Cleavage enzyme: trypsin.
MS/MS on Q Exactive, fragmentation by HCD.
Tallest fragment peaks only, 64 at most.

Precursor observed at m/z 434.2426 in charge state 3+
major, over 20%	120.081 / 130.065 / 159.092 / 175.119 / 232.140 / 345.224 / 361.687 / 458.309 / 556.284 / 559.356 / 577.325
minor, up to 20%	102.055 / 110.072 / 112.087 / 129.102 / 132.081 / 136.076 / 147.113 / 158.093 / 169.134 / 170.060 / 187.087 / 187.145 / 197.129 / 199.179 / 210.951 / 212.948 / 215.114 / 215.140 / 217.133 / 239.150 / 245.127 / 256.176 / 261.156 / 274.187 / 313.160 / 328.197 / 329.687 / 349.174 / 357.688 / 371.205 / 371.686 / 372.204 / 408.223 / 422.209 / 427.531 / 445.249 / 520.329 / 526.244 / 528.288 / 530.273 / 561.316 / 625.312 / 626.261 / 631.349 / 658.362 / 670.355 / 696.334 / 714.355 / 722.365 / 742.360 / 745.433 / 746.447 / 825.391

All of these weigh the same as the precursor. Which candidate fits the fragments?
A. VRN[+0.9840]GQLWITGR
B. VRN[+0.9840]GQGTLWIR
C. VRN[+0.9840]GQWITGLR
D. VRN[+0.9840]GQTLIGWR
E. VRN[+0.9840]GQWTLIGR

The answer is E. Matched b and y fragment ions: 6 for A, 6 for B, 9 for C, 5 for D and 12 for E.

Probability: 98%
Interpreted peaks: 112.087 R-NH3 immonium, 120.081 b2-NH3 2+, 158.093 y1-NH3, 159.092 W immonium, 175.119 y1, 187.145 TL-CO internal, 197.129 TL-H2O internal, 215.114 y2-NH3, 215.140 TL internal, 232.140 y2, 239.150 b2-NH3, 256.176 b2, 328.197 y3-NH3, 345.224 y3, 371.205 b3, 371.686 b6 2+, 422.209 b7 2+, 458.309 y4, 528.288 a5, 556.284 b5, 559.356 y5, 742.360 b6, 745.433 y6